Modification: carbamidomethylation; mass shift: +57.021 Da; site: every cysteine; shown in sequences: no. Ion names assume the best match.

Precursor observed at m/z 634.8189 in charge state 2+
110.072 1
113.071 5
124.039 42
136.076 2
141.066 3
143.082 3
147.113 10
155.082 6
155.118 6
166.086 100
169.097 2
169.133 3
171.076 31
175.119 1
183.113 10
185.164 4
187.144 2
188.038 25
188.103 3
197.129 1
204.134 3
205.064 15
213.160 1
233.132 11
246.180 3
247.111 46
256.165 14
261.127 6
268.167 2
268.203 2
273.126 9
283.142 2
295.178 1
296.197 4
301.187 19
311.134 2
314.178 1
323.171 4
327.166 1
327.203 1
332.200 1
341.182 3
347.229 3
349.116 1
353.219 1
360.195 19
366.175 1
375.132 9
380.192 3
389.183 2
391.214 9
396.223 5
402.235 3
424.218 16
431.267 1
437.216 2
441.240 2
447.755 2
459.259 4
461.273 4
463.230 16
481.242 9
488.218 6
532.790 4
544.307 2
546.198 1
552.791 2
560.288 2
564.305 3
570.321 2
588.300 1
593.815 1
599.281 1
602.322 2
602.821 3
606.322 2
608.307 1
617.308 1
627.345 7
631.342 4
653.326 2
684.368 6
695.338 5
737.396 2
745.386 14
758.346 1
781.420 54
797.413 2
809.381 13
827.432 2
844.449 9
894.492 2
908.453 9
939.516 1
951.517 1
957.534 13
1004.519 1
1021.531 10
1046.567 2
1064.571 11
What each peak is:
- y1, 147.113
- y2, 204.134
- y3, 301.187
- y4, 402.235
- y5, 459.259
- y7, 627.345
- y7^2, 314.178
- y8, 684.368
- y9, 781.420
- y9^2, 391.214
- y10^2, 447.755
- y11, 951.517
- y12, 1064.571
- y12^2, 532.790
- b2, 205.064
- b4, 375.132
- b5, 488.218
- y12-H2O, 1046.567
- b2-CH4SO, 141.066
- b4-CH4SO, 311.134
- b5-CH4SO, 424.218
- parent-CH4SO^2, 602.821
- int. GLP, 268.167
- int. GPAG, 283.142
- int. PGPA, 323.171
- int. PAGT, 327.166
- int. PGPAG, 380.192
- int. PGPAGT, 481.242
Shortlist:
1. GM(ox)P(ox)GLPGPAGTPGK | 90%
Molecular formula: C54H89N15O18S | Backbone bonds with an ion: 11 of 13 | Protein match: Collagen type V alpha 2 chain (COL5A2, A0A8C0N620) | Protein positions: 1005-1018 | Organism: Canis lupus | Precursor neutral mass: 1267.623 Da | Order taken from the database: G1-M2, P8-A9

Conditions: The sample was prepared from Canis lupus familiaris. Experimental condition: strain: adipose-derived mesenchymal stem cells; material: secretome (conditioned culture medium); health: healthy donor; medium: serum-free DMEM low glucose, 48 h; extract: TCA/deoxycholate protein precipitation, trypsin digest. The protein sample was treated with trypsin for digestion. Instrument: Q Exactive Plus.